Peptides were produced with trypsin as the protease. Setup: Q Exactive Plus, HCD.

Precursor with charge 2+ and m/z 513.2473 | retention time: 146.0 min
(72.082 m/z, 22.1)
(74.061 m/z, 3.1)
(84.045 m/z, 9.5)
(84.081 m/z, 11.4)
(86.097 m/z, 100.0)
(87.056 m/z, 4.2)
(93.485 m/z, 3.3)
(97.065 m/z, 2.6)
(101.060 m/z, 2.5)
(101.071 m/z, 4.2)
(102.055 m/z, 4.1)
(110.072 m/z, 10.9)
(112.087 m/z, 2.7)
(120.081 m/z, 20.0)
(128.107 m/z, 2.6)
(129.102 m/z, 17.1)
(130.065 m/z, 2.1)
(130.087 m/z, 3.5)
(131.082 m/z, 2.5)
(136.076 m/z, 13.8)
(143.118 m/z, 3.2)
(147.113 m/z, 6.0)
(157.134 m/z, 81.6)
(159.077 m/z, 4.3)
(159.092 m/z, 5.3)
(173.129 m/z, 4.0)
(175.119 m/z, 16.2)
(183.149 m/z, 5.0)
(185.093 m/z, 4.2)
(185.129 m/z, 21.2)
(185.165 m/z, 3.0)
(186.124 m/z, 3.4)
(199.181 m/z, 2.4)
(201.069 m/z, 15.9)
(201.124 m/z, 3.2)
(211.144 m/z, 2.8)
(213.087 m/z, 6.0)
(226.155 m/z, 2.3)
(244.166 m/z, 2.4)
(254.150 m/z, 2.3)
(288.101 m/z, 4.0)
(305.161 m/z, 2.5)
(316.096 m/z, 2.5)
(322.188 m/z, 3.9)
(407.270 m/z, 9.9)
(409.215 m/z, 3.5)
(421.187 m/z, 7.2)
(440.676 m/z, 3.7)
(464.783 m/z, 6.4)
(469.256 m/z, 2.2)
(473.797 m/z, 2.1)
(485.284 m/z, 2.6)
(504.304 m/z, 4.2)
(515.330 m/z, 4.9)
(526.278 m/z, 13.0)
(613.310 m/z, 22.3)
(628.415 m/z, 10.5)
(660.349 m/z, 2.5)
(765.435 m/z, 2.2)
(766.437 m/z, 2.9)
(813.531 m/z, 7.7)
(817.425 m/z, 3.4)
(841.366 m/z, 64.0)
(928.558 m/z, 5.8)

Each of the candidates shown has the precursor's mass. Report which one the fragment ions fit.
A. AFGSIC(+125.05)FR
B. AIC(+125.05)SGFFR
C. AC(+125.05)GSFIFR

Option B: AIC(+125.05)SGFFR.

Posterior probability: 99%
Assignments: L/I immonium 86.097; a2 157.134; y6 841.366; y5 613.310; b2 185.129; F immonium 120.081; y1 175.119; y4 526.278; y6²⁺ 421.187; internal-C(+125.05)S-CO 288.101; y2 322.188; R-NH3 immonium 112.087; internal-C(+125.05)S 316.096; y2-NH3 305.161; y3 469.256